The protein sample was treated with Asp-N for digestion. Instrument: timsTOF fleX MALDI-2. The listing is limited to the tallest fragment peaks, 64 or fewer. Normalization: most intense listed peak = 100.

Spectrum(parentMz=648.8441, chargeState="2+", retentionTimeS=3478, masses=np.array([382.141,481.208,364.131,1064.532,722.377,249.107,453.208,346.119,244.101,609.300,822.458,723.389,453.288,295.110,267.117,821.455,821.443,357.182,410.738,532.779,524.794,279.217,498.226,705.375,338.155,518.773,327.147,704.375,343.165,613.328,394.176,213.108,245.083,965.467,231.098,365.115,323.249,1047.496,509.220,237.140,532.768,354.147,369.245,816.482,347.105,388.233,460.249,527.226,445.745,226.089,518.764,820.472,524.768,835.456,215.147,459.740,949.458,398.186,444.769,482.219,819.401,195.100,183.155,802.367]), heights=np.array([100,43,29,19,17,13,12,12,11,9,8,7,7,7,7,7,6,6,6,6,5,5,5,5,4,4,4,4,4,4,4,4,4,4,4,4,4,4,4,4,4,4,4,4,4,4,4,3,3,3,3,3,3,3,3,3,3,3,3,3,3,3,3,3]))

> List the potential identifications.
DEHVKLVNELT - 0.99

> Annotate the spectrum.
382.141 is b3; 481.208 is b4; 364.131 is b3-H2O; 1064.532 is b9; 722.377 is b6; 453.208 is a4; 609.300 is b5; 821.455 is b7; 704.375 is b6-H2O; 1047.496 is b9-NH3; 532.768 is b9++; 354.147 is a3; 816.482 is y7; 459.740 is b8-NH3++

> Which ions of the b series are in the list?
b3, b4, b5, b6, b7 and b9.

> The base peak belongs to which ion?
Ion b3 is the peak at m/z 382.141: the first 3 residues (DEH), charge 1+.

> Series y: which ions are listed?
y7.

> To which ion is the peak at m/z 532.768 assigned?
The signal at m/z 532.768 corresponds to b9++, namely the first 9 residues (DEHVKLVNE), charge 2+.